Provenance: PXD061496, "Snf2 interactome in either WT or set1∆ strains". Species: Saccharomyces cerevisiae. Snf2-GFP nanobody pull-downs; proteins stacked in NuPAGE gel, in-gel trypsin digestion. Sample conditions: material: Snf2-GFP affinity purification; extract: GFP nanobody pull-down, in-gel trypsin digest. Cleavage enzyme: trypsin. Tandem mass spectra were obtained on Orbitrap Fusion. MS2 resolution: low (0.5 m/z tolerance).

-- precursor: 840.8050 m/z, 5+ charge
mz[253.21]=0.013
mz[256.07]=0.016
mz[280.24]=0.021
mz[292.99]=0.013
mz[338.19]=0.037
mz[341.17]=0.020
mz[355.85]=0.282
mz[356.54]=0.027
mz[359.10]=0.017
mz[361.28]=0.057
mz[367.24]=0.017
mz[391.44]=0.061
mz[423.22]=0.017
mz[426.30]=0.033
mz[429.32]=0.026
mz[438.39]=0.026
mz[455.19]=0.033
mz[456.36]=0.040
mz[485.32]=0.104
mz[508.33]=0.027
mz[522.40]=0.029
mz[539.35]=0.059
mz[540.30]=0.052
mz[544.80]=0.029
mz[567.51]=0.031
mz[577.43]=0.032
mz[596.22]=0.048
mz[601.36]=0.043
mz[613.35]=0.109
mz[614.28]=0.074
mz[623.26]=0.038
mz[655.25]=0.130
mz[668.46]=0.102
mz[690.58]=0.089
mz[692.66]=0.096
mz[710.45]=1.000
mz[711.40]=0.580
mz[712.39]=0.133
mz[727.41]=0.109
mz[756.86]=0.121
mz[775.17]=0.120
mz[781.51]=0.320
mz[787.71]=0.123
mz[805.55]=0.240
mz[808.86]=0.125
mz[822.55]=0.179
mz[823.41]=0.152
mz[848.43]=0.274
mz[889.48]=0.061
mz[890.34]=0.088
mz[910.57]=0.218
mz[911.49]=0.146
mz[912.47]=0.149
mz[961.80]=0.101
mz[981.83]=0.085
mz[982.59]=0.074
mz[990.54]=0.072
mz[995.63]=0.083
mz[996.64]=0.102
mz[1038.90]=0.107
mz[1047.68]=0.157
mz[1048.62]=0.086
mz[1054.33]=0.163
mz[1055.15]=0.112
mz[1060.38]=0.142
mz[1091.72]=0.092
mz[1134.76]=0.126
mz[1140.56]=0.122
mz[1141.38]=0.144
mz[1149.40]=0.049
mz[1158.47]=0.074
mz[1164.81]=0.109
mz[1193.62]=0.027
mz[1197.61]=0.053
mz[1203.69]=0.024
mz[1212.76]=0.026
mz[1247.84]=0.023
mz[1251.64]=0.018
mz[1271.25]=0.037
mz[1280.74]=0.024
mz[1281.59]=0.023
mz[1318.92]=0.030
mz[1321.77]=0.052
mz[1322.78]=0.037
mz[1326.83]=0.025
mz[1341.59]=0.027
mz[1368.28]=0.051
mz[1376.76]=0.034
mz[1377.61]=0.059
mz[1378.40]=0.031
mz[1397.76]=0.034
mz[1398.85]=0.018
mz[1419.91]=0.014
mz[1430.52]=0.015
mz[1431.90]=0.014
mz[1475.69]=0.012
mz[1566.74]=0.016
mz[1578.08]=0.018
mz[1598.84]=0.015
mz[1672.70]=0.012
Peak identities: 338.19 = y2 +YR, 485.32 = y3 +F, 613.35 = y4 +Q, 710.45 = y5 +P, 355.85 = y5++, 781.51 = y6 +A, 391.44 = y6++, 910.57 = y7 +E, 601.36 = b5, 1212.76 = b11, 1341.59 = b12 +E, 990.54 = b18++, 1376.76 = b25++, 455.19 = b4-H2O, 711.40 = y5 iso1, 911.49 = y7 iso1
Proposed peptide: NPFNKPNIETGENHN[Deamidated]GQSISNEN[Deamidated]DVKPISIEAPQFYR
Est. probability: 0.20
Competing matches: NPFNKPNIETGENHN[Deamidated]GQSISNENDVKPISIEAPQ[Deamidated]FYR - 0.05; NPFNKPNIETGENHNGQSISN[Deamidated]EN[Deamidated]DVKPISIEAPQFYR - 0.05; NPFNKPN[Deamidated]IETGENHN[Deamidated]GQSISNENDVKPISIEAPQFYR - 0.05
The fragments leave the site open.
Neutral mass: 4198.989 Da